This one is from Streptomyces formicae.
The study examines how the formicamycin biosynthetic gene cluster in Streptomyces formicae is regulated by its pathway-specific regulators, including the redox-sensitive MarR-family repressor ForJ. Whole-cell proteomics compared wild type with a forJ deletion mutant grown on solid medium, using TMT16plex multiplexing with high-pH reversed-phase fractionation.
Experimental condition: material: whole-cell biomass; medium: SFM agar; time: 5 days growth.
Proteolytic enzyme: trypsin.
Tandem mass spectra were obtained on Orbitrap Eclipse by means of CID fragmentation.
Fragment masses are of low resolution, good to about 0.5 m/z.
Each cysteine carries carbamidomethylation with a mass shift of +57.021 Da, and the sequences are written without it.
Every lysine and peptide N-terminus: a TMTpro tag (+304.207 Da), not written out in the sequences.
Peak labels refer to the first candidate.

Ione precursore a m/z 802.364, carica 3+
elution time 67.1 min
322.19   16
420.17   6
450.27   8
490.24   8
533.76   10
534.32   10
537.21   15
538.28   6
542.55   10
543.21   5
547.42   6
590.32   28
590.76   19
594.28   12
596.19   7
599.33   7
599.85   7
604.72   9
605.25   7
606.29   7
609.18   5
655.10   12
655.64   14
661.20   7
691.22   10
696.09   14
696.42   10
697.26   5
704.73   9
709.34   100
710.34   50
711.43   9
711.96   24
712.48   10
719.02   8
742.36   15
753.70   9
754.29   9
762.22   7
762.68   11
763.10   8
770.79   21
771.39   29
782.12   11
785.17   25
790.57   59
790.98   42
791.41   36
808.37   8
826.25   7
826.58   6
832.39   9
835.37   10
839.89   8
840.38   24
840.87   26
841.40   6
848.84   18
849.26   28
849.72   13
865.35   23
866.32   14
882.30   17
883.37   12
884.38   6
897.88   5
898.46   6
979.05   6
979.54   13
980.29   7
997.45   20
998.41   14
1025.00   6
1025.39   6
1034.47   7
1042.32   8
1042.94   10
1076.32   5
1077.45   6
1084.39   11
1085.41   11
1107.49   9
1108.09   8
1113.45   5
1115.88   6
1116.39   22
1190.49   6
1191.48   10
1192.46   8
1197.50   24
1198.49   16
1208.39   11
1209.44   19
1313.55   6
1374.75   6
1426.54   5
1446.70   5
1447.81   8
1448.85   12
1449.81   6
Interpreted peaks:
y2 +FR 322.19
y3 +Q 450.27
y4 +S 537.21
y5 +G 594.28
y6 +D 709.34
y7 +V 808.37
y8 +G 865.35
y9++ +N 490.24
y10++ +N 547.42
y11 +D 1208.39
y11++ 604.72
y12++ +L 661.20
y17++ 979.05
b3 +GSC 609.18
b5 +SW 882.30
b6 +D 997.45
b7 +S 1084.39
b8 +L 1197.50
b10 +DN 1426.54
b11++ +N 770.79
b13++ +GV 848.84
b17++ 1042.94
b18++ +F 1116.39
y11-H2O 1190.49
y11-NH3 1191.48
b12-H2O++ 790.57
b13-H2O++ 839.89
y13++ or b10-H2O++ 704.73
y6 isotope 710.34
y8 isotope 866.32
b5 isotope 883.37
b6 isotope 998.41
y11-NH3 isotope 1192.46
b8 isotope 1198.49
Best match: GSCSWDSLDNNGVDGSQFR 0.99
Monoisotopic mass: 2404.0674 Da
Backbone bonds with an ion: 16 of 18
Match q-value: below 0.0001
Order not fixed by the main ion series: G1-S2, S4-W5